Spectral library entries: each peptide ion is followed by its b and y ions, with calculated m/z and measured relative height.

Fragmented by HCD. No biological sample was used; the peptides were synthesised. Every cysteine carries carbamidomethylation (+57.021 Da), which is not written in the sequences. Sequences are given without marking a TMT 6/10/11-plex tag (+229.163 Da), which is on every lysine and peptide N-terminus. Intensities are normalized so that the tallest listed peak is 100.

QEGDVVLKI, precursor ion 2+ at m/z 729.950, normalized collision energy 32
358.2288(46) = b1
487.2714(41) = b2
489.3598(35) = y2
544.2928(6) = b3
602.4438(31) = y3
659.3198(78) = b4
664.4030(100) = b8++
701.5123(23) = y4
758.3882(26) = b5
800.5807(47) = y5
857.4566(33) = b6
915.6076(4) = y6
970.5406(19) = b7
972.6291(25) = y7
1101.6716(22) = y8

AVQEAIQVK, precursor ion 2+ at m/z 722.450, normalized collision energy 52
301.2073(100) = b1
376.2757(16) = y1
400.2757(47) = b2
475.3441(8) = y2
528.3343(40) = b3
603.4027(2) = y3
657.3769(38) = b4
728.4140(14) = b5
841.4981(1) = b6

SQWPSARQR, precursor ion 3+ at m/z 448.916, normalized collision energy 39
175.1190(35) = y1
265.6615(5) = y4++
303.1775(9) = y2
317.2022(20) = b1
357.7039(17) = y6++
445.2608(100) = b2
450.7436(10) = y7++
514.7728(8) = y8++
521.7852(11) = b7++
530.3157(4) = y4
585.8145(12) = b8++
617.3478(7) = y5
631.3401(28) = b3
714.4006(18) = y6
900.4799(2) = y7

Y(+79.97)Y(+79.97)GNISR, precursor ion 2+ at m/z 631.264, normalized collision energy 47
175.1190(100) = y1
262.1510(46) = y2
375.2350(15) = y3
473.1999(45) = b1
489.2780(9) = y4
546.2994(9) = y5
716.2296(16) = b2
773.2510(9) = b3
789.3291(7) = y6
887.2939(27) = b4
1087.4100(2) = b6

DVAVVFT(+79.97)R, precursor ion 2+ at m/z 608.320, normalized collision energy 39
175.1190(35) = y1
345.1971(54) = b1
444.2656(26) = b2
515.3027(62) = b3
614.3711(100) = b4
713.4395(48) = b5
860.5079(7) = b6